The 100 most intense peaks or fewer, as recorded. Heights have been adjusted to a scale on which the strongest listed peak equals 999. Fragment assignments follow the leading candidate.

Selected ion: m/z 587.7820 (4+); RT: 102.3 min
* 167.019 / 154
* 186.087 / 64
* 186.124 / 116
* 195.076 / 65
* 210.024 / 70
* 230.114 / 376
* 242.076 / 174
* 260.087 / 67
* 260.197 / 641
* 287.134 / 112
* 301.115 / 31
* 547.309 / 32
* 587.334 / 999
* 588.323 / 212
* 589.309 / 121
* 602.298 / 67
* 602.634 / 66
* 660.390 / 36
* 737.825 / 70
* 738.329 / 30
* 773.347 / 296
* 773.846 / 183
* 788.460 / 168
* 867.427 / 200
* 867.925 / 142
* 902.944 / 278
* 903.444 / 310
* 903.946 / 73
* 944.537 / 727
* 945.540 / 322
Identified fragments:
* 186.087 = int. AN
* 186.124 = int. GK
* 230.114 = int. AGT
* 242.076 = b3-H2O
* 260.087 = b3
* 260.197 = y2
* 301.115 = int. DAN
* 602.298 = y16³⁺
* 602.634 = y16³⁺+i
* 737.825 = b15²⁺
* 738.329 = b15²⁺+i
* 773.347 = b9
* 867.427 = y15²⁺
* 867.925 = y15²⁺+i
* 902.944 = y16²⁺
* 903.444 = y16²⁺+i
* 903.946 = y16²⁺+2i
Ranking:
#1 GSDANVAGTSNGKEWERDVDIK [probable, 90%]
Elemental formula: C97H154N30O38 | Error: -2.2 ppm | Matched intensity: 48% | Protein: Basic-amino-acid specific porin OprD (oprD, Q88NK1) | Position in protein: 353-374 | Organism: Pseudomonas putida | Neutral mass: 2347.099 Da

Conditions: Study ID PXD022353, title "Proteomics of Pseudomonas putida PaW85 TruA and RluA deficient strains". Sample: Pseudomonas putida KT2440. Sample details: strain: PaW85 (KT2440 isogenic); material: whole cells; genotype: truA deletion; medium: M9 glucose + casamino acids; time: mid-log phase. The proteins underwent trypsin digestion. Instrument: LTQ Orbitrap XL.